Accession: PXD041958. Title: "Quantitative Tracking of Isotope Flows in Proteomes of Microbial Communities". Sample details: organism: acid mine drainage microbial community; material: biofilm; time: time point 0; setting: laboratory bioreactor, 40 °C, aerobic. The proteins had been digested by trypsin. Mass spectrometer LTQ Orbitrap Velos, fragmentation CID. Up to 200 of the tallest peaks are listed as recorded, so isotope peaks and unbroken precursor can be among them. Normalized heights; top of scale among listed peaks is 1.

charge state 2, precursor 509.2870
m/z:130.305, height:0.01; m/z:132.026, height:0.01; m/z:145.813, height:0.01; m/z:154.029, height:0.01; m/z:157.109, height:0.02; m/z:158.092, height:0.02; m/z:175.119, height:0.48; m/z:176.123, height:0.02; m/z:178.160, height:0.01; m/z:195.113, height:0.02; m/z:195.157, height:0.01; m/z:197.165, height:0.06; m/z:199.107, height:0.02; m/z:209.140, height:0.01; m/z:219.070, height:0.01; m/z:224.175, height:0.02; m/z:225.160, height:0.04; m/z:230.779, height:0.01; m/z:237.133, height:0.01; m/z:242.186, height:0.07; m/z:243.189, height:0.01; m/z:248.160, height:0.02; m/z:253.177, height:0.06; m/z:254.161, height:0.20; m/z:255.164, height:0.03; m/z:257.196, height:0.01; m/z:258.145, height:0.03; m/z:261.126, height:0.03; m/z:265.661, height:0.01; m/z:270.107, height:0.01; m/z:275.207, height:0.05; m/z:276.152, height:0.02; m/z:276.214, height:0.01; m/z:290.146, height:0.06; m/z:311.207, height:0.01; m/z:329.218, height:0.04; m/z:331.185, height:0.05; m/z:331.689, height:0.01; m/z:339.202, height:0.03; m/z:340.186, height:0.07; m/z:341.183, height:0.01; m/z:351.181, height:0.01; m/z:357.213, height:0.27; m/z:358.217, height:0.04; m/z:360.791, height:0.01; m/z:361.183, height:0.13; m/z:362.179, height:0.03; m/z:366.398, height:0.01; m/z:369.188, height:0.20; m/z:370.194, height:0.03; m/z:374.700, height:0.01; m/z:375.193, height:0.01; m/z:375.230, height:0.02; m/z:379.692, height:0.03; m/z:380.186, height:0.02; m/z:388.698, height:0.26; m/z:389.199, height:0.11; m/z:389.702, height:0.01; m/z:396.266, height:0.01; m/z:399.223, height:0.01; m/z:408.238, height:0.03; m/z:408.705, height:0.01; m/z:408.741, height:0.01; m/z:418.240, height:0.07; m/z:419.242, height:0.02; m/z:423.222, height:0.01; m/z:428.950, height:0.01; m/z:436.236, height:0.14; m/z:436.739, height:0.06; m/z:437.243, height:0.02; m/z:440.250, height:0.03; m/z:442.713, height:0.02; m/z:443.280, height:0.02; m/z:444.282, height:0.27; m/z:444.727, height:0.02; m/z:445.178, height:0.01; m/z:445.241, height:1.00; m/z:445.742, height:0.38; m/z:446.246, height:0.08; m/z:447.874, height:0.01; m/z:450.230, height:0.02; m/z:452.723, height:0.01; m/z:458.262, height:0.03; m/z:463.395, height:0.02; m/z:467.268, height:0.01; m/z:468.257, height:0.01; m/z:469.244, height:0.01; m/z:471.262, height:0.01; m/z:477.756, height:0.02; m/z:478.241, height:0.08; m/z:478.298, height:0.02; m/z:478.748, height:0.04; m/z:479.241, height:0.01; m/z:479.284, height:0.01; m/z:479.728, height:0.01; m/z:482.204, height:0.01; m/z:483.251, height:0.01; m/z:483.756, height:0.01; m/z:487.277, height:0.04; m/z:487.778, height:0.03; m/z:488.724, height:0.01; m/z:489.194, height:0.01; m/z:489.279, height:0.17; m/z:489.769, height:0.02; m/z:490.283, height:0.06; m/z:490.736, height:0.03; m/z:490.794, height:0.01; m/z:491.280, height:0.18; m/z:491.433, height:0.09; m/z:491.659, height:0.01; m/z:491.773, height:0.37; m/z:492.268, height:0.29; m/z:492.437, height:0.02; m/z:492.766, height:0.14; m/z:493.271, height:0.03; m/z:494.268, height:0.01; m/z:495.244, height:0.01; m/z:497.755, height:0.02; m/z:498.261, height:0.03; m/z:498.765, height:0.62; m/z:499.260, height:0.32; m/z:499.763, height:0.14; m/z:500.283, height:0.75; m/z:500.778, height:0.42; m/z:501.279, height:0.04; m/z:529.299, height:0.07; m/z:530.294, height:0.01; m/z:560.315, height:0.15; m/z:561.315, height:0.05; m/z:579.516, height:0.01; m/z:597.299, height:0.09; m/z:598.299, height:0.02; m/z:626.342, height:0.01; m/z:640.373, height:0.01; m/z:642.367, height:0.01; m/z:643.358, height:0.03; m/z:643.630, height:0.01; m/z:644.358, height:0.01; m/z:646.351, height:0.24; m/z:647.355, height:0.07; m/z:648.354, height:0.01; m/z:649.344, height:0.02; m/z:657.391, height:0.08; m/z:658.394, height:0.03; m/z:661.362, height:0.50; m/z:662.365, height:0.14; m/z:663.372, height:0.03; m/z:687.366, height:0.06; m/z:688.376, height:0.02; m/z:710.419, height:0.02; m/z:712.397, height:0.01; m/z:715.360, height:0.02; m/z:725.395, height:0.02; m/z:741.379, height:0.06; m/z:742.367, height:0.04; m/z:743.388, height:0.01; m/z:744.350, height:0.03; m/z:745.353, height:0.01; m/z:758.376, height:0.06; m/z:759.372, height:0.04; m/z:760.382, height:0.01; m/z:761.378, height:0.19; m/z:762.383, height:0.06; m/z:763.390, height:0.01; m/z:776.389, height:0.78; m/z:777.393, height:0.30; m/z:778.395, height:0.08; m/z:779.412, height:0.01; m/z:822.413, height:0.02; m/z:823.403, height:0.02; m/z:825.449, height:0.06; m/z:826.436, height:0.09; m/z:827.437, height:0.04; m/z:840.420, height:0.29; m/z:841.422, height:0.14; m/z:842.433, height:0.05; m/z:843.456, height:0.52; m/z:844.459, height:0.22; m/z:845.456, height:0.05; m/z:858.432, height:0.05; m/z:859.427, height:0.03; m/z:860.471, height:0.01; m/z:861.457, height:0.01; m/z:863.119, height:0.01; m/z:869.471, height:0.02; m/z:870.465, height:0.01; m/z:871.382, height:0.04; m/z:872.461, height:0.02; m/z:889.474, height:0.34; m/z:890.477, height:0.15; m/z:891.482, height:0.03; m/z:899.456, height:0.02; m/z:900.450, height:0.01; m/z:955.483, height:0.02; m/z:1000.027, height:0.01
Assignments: y1 175.119 | y2 290.146 | y3 361.183 | y4 489.279 | y5 560.315 | y6 661.362 | y6^2 331.185 | y7 776.389 | y7^2 388.698 | y8 889.474 | y8^2 445.241 | b2 242.186 | b3 357.213 | b4 458.262 | b5 529.299 | b6 657.391 | b8 843.456 | y1-18 157.109 | y1-17 158.092 | y4-18 471.262 | y6-18 643.358 | y7-18 758.376 | y7-18^2 379.692 | y7-17^2 380.186 | y8-18^2 436.236 | b2-18 224.175 | b2-17 225.160 | b3-18 339.202 | b3-17 340.186 | b4-18 440.250 | b6-17 640.373 | b7-18 710.419 | b8-18 825.449 | b8-17 826.436 | a3 329.218 | prec-18^2 500.283 | prec-17^2 500.778 | y1 iso1 176.123 | b2 iso1 243.189 | y6^2 iso1 331.689 | b3 iso1 358.217 | y7^2 iso1 389.199 | y7^2 iso2 389.702 | y8-18^2 iso1 436.739 | y8-18^2 iso2 437.243 | y8^2 iso1 445.742 | y8^2 iso2 446.246 | y4 iso1 490.283 | prec-17^2 iso1 501.279 | y5 iso1 561.315 | y6-18 iso1 644.358 | b6 iso1 658.394 | y6 iso1 662.365 | y6 iso2 663.372 | y7 iso1 777.393 | y7 iso2 778.395 | b8-17 iso1 827.437 | b8 iso1 844.459 | b8 iso2 845.456 | y8 iso1 890.477 | y8 iso2 891.482
Call: KIDTAKADR [near certain, 99%]
Modifications: none | Formula: C42H76N14O15 | Mass error: -2.0 ppm | Matched intensity: 59% | Bonds covered: 8 of 8